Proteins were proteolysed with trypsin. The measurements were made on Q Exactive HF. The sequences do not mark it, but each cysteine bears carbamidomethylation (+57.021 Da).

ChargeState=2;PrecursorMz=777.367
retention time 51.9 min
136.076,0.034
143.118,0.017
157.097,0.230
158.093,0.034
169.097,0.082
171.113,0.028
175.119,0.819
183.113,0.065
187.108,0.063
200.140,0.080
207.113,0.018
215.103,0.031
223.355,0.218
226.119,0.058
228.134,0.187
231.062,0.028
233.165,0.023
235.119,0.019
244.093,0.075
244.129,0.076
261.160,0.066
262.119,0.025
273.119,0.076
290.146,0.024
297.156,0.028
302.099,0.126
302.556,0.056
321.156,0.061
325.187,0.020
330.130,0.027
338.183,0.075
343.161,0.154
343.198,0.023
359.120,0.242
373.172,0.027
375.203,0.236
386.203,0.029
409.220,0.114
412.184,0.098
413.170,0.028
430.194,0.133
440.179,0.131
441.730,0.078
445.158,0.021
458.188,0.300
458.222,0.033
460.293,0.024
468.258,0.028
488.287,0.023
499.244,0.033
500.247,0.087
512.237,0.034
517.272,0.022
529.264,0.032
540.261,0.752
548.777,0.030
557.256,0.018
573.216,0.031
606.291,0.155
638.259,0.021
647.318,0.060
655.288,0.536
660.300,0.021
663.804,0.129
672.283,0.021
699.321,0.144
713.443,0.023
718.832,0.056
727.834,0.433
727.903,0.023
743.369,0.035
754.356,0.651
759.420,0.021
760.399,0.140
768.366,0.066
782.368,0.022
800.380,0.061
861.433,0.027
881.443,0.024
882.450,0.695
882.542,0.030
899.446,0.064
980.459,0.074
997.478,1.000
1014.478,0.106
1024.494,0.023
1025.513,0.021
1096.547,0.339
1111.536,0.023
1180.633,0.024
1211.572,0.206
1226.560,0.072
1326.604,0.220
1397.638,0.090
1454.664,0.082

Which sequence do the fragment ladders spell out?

The neutral mass calculated from the precursor m/z 777.367 and charge 2+ is 1552.719 Da.

Take water plus a proton (19.018) as the start and read the y series from the C-terminus:
y1 175.119: +156.101 = R
y2 338.183: +163.064 = Y
y3 409.220: +71.037 = A
y4 540.261: +131.041 = M
y5 655.288: +115.027 = D
y6 754.356: +99.068 = V
y7 882.450: +128.094 = K
y8 997.478: +115.028 = D
y9 1096.547: +99.069 = V
y10 1211.572: +115.025 = D
y11 1326.604: +115.032 = D
y12 1397.638: +71.034 = A
y13 1454.664: +57.026 = G
Subtract the last y ion from the whole peptide (MH+): 99.06 = V

The b series goes from the N-terminus, and its starting value is a proton (1.007):
b? 157.097: +156.090 = a gap that may be R, or G + V (this step gives no order)
b? 228.134: +71.037 = A
b? 343.161: +115.027 = D
b? 458.188: +115.027 = D
b? 557.256: +99.068 = V
b? 672.283: +115.027 = D
b? 800.380: +128.097 = K
b? 899.446: +99.066 = V
b? 1014.478: +115.032 = D

Peptide match VGADDVDKVDMAYR; calc. mass 1552.719 Da.

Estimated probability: 99%
What each peak is: 136.076 -> immonium Y, 157.097 -> b2, 158.093 -> y1-NH3, 175.119 -> y1, 187.108 -> int DV-CO, 200.140 -> a3, 215.103 -> int DV, 228.134 -> b3, 231.062 -> int DD, 244.093 -> int GAD, 244.129 -> int DK, 302.099 -> int ADD, 321.156 -> y2-NH3, 330.130 -> int DDV, 338.183 -> y2, 343.161 -> b4, 343.198 -> int VDK, 359.120 -> int GADD, 409.220 -> y3, 430.194 -> a5, 440.179 -> b5-H2O, 441.730 -> y7++, 445.158 -> int DDVD, 458.188 -> b5, 458.222 -> int DVDK, 499.244 -> y8++, 529.264 -> a6, 540.261 -> y4, 548.777 -> y9++, 557.256 -> b6, 606.291 -> y10++, 638.259 -> y5-NH3, 655.288 -> y5, 663.804 -> y11++, 672.283 -> b7, 699.321 -> y12++, 718.832 -> y13-H2O++, 727.834 -> y13++, 754.356 -> y6, 768.366 -> parent-H2O++, 782.368 -> b8-H2O, 800.380 -> b8, 881.443 -> b9-H2O, 882.450 -> y7, 899.446 -> b9, 980.459 -> y8-NH3, 997.478 -> y8, 1014.478 -> b10, 1096.547 -> y9, 1211.572 -> y10, 1326.604 -> y11, 1397.638 -> y12, 1454.664 -> y13